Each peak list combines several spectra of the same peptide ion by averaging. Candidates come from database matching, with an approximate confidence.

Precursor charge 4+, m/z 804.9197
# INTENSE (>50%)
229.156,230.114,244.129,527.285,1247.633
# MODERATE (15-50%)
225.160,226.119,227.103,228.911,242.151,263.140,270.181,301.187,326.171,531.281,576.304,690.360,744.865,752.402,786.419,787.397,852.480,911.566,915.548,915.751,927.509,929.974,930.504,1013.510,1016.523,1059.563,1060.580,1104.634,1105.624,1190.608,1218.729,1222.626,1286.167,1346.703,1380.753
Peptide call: VAVFTQGANAEAAKAAGAELVGMEDLADQIKK
ID confidence: 0.90
Mods: none; Chemical formula: C139H230N38O47S; Calculated monoisotopic mass: 3215.6496 Da; Matched intensity: 25%; From protein: Large ribosomal subunit protein uL1 (rplA, P0A7L0); Order not shown by the fragments: V1-V3, F4-Q6, G7-K14, A15-L20, D25-K32
Interpreted peaks: 930.50 (y8), 1059.56 (y9), 1190.61 (y10), 1247.63 (y11), 1346.70 (y12), 929.97 (y18++), 1286.17 (y26++), 270.18 (b3), 786.42 (y14-NH3++), 1060.58 (y9 M+1)

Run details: Biological source: Escherichia coli. Note that fragmentation was by HCD.